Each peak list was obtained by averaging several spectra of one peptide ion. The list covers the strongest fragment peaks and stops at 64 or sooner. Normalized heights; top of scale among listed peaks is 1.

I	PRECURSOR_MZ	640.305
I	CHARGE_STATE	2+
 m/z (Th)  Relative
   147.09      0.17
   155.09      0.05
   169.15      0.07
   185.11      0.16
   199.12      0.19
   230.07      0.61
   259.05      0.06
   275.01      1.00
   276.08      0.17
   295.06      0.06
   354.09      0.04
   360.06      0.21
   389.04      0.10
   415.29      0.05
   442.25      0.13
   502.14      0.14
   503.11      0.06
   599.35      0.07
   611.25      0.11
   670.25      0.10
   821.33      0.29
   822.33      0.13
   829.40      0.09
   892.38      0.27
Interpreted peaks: 147.09 is y1 | 821.33 is y7 | 892.38 is y8 | 275.01 is b2 | 502.14 is y4-H2O | 442.25 is b4-NH3 | 360.06 is a3 | 829.40 is a8 | 822.33 is y7 isotope
Sequence: C(cam)NLASTIPEM(ox)K (0.90)
PTMs: carbamidomethylation on C1 and oxidation on M10
Calculated monoisotopic mass: 1278.5948 Da
Bond coverage: 4 of 10
Order taken from the database: C1-N2, S5-M10

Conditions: The sample derives from Zea mays. Fragmentation mode: HCD. Fragment m/z values are accurate only to about 0.5.